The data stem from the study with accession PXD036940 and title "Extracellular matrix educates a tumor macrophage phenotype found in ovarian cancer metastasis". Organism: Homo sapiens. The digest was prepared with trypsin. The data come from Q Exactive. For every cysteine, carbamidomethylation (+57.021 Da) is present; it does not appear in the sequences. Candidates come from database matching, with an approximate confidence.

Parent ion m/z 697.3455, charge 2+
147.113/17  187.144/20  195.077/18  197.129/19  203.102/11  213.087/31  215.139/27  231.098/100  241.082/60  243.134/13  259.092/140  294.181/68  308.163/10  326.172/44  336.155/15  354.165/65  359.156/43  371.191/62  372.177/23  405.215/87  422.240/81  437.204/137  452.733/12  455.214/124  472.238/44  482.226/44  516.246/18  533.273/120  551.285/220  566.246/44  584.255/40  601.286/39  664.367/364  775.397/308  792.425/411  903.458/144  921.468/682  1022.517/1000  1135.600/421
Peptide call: EELTEQLEQFK (prob. 0.99)
Modifications: none | Molecular formula: C61H96N14O23 | Monoisotopic mass: 1392.6773 Da | Matched intensity: 92% | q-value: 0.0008 | Protein: Myosin-11 (MYH11, P35749) | Cleavage: one end was not made by the enzyme
Assigned peaks: y8 at 1022.517 | y7 at 921.468 | y9 at 1135.600 | y6 at 792.425 | y5 at 664.367 | y6-NH3 at 775.397 | y4 at 551.285 | y7-H2O at 903.458 | b2 at 259.092 | b4-H2O at 455.214 | y4-H2O at 533.273 | a2 at 231.098 | y3-NH3 at 405.215 | y3 at 422.240 | y2 at 294.181 | b3-H2O at 354.165 | int. EQL at 371.191 | b2-H2O at 241.082 | int. LTEQ at 472.238 | int. TEQ at 359.156 | b5-H2O at 584.255 | int. LT at 215.139 | b3 at 372.177 | int. LT-CO at 187.144 | int. LT-H2O at 197.129 | y1 at 147.113 | int. EL at 243.134